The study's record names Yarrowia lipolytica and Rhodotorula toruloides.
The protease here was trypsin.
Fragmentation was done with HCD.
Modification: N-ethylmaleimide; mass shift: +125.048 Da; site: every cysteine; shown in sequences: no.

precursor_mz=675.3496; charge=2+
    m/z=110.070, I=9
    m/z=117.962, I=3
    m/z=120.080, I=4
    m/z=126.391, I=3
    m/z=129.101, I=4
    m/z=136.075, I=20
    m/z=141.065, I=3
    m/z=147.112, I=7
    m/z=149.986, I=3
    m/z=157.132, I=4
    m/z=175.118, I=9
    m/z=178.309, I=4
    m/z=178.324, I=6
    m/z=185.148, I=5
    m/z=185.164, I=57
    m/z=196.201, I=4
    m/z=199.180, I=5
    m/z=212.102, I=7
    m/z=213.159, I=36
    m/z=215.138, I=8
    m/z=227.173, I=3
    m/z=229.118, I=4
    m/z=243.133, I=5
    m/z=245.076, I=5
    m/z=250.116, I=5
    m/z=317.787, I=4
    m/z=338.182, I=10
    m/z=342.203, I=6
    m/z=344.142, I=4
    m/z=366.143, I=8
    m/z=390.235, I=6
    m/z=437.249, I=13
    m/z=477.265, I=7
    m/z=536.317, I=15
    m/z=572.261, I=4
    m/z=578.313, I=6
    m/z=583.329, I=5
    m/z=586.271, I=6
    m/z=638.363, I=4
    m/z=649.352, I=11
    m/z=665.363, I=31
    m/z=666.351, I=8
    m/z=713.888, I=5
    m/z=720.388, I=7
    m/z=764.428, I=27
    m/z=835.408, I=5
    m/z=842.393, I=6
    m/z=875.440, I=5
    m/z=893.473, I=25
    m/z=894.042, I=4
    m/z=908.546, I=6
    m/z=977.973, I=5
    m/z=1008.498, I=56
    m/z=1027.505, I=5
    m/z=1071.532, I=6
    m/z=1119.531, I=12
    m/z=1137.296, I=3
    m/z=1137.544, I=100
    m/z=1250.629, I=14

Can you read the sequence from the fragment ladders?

With m/z 675.3496 and charge 2+, the precursor has a neutral mass of 1348.685 Da.

y ladder from the C-terminus, baseline water + proton = 19.018:
y1 175.118: +156.100 = R
y2 338.182: +163.064 = Y
y3 437.249: +99.067 = V
y4 536.317: +99.068 = V
y5 665.363: +129.046 = E
y6 764.428: +99.065 = V
y7 893.473: +129.045 = E
y8 1008.498: +115.025 = D
y9 1137.544: +129.046 = E
y10 1250.629: +113.085 = L/I
Step from the last y ion to MH+: 99.06 = V

b series, read from the N-terminus, beginning at a proton (1.007):
b2 213.159: +212.152 = a gap (could be L/I + V, in either order)
b3 342.203: +129.044 = E
b5 586.271: +244.068 = a gap (could be D + E, in either order)

Peptide match VLEDEVEVVYR; calc. mass 1348.687 Da. The ladders do not distinguish L from I.

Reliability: 99%
Peak labels:
| m/z | ion |
|---|---|
| 136.08 | immonium Y |
| 175.12 | y1 |
| 185.16 | a2 |
| 213.16 | b2 |
| 215.14 | LE-CO internal |
| 229.12 | EV internal |
| 243.13 | LE internal |
| 245.08 | ED internal |
| 338.18 | y2 |
| 342.20 | b3 |
| 344.14 | DEV internal |
| 437.25 | y3 |
| 536.32 | y4 |
| 586.27 | b5 |
| 665.36 | y5 |
| 666.35 | prec-H2O^2+ |
| 764.43 | y6 |
| 893.47 | y7 |
| 1008.50 | y8 |
| 1119.53 | y9-H2O |
| 1137.54 | y9 |
| 1250.63 | y10 |